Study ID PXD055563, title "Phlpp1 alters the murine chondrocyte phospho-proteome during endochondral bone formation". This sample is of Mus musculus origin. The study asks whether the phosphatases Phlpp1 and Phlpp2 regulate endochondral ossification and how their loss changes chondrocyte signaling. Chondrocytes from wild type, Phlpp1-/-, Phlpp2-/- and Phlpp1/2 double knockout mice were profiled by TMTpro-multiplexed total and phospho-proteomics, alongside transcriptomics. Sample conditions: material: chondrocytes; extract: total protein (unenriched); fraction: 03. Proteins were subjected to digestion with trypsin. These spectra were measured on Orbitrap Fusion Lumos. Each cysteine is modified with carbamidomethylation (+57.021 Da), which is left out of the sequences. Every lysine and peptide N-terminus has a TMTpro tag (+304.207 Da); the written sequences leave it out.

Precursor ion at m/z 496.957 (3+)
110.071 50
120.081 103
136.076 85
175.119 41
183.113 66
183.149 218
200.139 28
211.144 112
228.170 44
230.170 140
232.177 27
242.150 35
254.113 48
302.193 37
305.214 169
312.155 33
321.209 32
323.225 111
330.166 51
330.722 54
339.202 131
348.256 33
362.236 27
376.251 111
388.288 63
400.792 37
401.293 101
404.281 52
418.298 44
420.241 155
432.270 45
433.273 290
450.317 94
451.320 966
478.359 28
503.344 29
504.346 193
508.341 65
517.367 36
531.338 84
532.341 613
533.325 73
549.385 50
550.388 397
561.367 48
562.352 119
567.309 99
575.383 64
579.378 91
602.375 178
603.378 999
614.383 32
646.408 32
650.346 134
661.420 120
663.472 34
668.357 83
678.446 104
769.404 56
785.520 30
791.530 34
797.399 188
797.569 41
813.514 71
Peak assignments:
imm F 120.081
tag ion 305.214
b1 420.241
y1 451.320
y2-18 561.367
y2-17 562.352
b2 567.309
y2 579.378
b3-18 650.346
b3 668.357
a4 769.404
b4 797.399
Possible identities: {"DFTELQK": "99%"}
Modified residues: only the fixed ones
Elemental formula: C55[13C]14H111N11[15N]4O20
Explained intensity: 29%
Backbone bonds with an ion: 6 of 6
Species: Mus musculus
Measured neutral mass: 1487.849 Da
Likely co-fragmented peptide: AGVAPLQVK (3+, m/z 497.66): b2 433.273, b3 532.341, y2 550.388, b4 603.378, y3 678.446, y4 791.530, b6 813.514